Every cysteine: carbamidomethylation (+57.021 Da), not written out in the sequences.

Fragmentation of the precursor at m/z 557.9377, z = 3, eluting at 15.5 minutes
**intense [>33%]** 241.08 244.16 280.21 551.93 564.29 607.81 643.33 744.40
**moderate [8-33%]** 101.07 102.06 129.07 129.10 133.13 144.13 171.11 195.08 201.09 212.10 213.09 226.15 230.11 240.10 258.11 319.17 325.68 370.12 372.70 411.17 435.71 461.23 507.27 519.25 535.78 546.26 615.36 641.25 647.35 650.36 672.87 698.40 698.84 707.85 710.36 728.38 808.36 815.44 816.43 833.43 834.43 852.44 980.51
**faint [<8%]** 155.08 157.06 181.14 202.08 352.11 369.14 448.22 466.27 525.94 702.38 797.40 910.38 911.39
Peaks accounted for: 319.17 is y3 +SGR, 448.22 is y4 +E, 519.25 is y5 +A, 647.35 is y6 +K, 744.40 is y7 +P, 372.70 is y7²⁺, 815.44 is y8 +A, 507.27 is y10²⁺ +PT, 535.78 is y11²⁺ +G, 564.29 is y12²⁺ +G, 607.81 is y13²⁺ +S, 643.33 is y14²⁺ +A, 707.85 is y15²⁺ +E, 258.11 is b2 +QE, 240.10 is b2-H2O, 241.08 is b2-NH3, 369.14 is b3-H2O, 370.12 is b3-NH3, 641.25 is b7-H2O, 910.38 is b10-H2O, 101.07 is a1, 230.11 is a2, 551.93 is p-H2O³⁺, 155.08 is internal-GP, 201.09 is internal-EA, 202.08 is internal-SGG, 212.10 is internal-GGP, 226.15 is internal-PK, 102.06 is imm E, 911.39 is b10-H2O M+1
Candidate peptides:
#1 QEEASGGPTAPKAESGR [confident]
Calculated monoisotopic mass: 1670.7860 Da | Precursor error: +3.2 ppm | Matched intensity: 60% | Bonds covered: 12 of 16 | Taxon: Homo sapiens | Order not shown by the fragments: Q1-E2, P8-T9, S15-R17

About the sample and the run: Taxon: Homo sapiens. Sample conditions: extract: whole proteome; method: triplex SILAC (light/medium/heavy), basic reversed-phase fractionation, Q Exactive; silac mix: light lenalidomide 1 uM, medium lenalidomide 10 uM, heavy DMSO; fraction: 05. Digestion enzyme: trypsin. The spectra were recorded with HCD fragmentation.